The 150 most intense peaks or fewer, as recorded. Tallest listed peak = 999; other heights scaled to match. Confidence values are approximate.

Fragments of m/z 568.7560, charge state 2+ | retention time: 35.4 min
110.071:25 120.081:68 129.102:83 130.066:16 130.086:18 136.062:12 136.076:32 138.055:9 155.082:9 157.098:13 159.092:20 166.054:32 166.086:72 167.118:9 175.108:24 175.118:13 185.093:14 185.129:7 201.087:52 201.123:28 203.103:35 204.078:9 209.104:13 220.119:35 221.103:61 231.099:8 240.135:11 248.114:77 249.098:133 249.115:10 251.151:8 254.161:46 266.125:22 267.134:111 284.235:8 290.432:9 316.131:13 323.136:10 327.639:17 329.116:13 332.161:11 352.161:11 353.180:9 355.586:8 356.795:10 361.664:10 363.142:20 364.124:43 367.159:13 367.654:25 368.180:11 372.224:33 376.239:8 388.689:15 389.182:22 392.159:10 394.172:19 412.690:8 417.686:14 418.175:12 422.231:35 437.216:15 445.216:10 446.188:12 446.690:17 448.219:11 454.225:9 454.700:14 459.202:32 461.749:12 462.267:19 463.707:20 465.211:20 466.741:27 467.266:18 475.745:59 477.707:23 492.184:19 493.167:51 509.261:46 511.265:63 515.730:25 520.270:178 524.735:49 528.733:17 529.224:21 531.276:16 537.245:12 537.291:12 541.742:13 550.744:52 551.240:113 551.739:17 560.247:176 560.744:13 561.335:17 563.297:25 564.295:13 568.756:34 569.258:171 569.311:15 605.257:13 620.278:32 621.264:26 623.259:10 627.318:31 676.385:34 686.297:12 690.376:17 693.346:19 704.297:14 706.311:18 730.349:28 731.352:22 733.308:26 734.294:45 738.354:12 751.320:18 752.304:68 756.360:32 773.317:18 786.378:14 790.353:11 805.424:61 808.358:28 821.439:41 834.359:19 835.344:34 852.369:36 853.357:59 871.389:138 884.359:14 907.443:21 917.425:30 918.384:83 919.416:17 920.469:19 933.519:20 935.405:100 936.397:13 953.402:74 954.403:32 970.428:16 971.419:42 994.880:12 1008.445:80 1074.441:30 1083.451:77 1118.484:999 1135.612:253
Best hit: QHDEKMTTF
Reliability: 99%
Modifications: none
Elemental formula: C48H73N13O17S
Theoretical neutral mass: 1135.4968 Da
Matched intensity: 25%
Bonds covered: 7 of 8
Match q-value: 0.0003
Protein: DmX-like protein 2 (DMXL2, Q8TDJ6)
Organism: Homo sapiens
Residues whose order the peaks leave open: K5-M6
Peaks accounted for: 110.07 imm. H, 120.08 imm. F, 166.09 y1, 248.11 b2-H2O, 249.10 b2-NH3, 249.12 b2-H2O isotope, 266.13 b2, 267.13 y2, 363.14 b3-H2O, 364.12 b3-NH3, 368.18 y3, 477.71 b8-NH3++, 492.18 b4-H2O, 493.17 b4-NH3, 560.25 parent-NH3++, 560.74 parent-NH3++ isotope, 568.76 parent++, 620.28 b5-H2O, 621.26 b5-NH3, 627.32 y5, 738.35 y6-H2O, 751.32 b6-H2O, 752.30 b6-NH3, 756.36 y6, 852.37 b7-H2O, 853.36 b7-NH3, 871.39 y7, 971.42 b8, 1008.45 y8

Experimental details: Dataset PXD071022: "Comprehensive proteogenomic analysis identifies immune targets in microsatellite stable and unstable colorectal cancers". The biological material was derived from Homo sapiens. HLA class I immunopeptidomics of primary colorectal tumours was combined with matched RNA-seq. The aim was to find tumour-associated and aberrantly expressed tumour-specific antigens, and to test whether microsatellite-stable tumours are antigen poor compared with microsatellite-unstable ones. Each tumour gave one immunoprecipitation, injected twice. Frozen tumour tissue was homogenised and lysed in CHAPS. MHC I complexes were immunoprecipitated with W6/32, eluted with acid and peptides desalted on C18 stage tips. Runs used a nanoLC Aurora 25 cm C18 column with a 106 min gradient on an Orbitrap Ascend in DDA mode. Sample details: material: primary tumor tissue (colon); clinical group: colorectal adenocarcinoma; extract: HLA class I peptides (W6/32 immunoprecipitation). No protease was added before measurement. Run on Orbitrap Ascend.